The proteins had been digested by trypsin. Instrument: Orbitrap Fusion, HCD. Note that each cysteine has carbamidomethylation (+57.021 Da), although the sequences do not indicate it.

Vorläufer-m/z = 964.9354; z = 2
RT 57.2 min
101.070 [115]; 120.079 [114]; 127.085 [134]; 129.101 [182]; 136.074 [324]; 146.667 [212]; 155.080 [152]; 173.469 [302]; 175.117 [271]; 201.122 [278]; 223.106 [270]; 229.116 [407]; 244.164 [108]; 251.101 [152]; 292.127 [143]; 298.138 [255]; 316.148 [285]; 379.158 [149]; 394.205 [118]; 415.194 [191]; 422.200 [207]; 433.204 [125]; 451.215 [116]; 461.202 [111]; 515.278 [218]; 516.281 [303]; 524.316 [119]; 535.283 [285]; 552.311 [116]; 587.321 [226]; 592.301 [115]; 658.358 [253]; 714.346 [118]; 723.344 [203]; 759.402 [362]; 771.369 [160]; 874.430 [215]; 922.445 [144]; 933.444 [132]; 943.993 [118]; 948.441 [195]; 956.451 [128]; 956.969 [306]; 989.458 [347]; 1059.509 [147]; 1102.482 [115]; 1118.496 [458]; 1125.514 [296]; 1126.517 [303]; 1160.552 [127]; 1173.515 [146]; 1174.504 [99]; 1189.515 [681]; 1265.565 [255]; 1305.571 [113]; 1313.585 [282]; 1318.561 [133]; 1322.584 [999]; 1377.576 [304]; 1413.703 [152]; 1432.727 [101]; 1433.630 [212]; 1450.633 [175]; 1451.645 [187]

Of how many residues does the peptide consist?
The peptide has 17 residues.

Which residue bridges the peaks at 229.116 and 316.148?
Peak-to-peak difference 87.032; matches serine (S), residue mass 87.032.

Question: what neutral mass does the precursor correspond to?
1927.856 Da [(m/z − 1.00728) × 2].

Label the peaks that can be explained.
- 101.070: imm Q
- 120.079: imm F
- 136.074: imm Y
- 175.117: y1
- 201.122: a2
- 223.106: int. SY-CO
- 229.116: b2
- 251.101: int. SY
- 292.127: int. YQ
- 298.138: b3-H2O
- 316.148: b3
- 379.158: int. SYQ
- 461.202: b4-H2O
- 516.281: y4
- 587.321: y5
- 658.358: y6
- 759.402: y7
- 874.430: y8
- 989.458: y9
- 1118.496: y10
- 1265.565: y11
- 1305.571: y12-NH3
- 1322.584: y12
- 1450.633: y13
- 1451.645: y13+i

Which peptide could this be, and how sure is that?
VESYQGFEDDTAANNIR (confidence 99%)
Looks chimeric with: GPLGNIGM(ox)PGM(ox)TGPQGEAGR, charge 2, m/z 964.95; its peaks: b2 155.080, b6 552.311, y7 714.346, y8 771.369, y12 1173.515, y14 1377.576